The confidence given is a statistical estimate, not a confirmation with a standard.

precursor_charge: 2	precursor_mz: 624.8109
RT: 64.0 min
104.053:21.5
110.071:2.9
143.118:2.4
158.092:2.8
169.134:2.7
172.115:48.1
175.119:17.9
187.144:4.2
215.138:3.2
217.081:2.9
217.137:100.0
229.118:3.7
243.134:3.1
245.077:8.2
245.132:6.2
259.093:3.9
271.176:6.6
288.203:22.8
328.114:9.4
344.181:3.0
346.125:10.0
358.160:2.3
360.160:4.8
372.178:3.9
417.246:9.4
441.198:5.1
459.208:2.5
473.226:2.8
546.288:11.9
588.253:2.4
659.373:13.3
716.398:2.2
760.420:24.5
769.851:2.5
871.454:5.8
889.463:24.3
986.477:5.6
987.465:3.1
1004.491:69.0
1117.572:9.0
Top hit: MIDETIEEIR (0.99)
Observed mass: 1247.607 Da
Matched peaks:
imm. M	104.053
y1-NH3	158.092
y1	175.119
int(TI-CO)	187.144
int(TI)	215.138
int(DE-CO)	217.081
a2	217.137
int(ID)	229.118
int(IE)	243.134
int(DE)	245.077
b2	245.132
int(EE)	259.093
y2-NH3	271.176
y2	288.203
int(DET-H2O)	328.114
int(ETI)	344.181
int(DET)	346.125
int(IDE)	358.160
b3	360.160
int(IEE)	372.178
y3	417.246
int(IDET)	459.208
int(ETIE)	473.226
y4	546.288
y5	659.373
y6	760.420
y7-H2O	871.454
y7	889.463
y8-H2O	986.477
y8-NH3	987.465
y8	1004.491
y9	1117.572

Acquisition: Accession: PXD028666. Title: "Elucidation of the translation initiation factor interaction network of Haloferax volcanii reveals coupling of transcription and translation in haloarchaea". The sample material stems from Haloferax volcanii. Nickel-chelating Sepharose affinity eluates dialyzed, trypsin digested, C18 desalted; nanoLC on 50 cm C18 column, Orbitrap Velos Pro, data-dependent CID or HCD MS/MS; Proteome Discoverer SEQUEST search. Sample conditions: material: cytoplasmic extract, nickel affinity eluate; extract: His6-tag co-affinity isolation, tryptic digest. Digest: trypsin. Spectra were recorded on LTQ Orbitrap Velos using HCD fragmentation.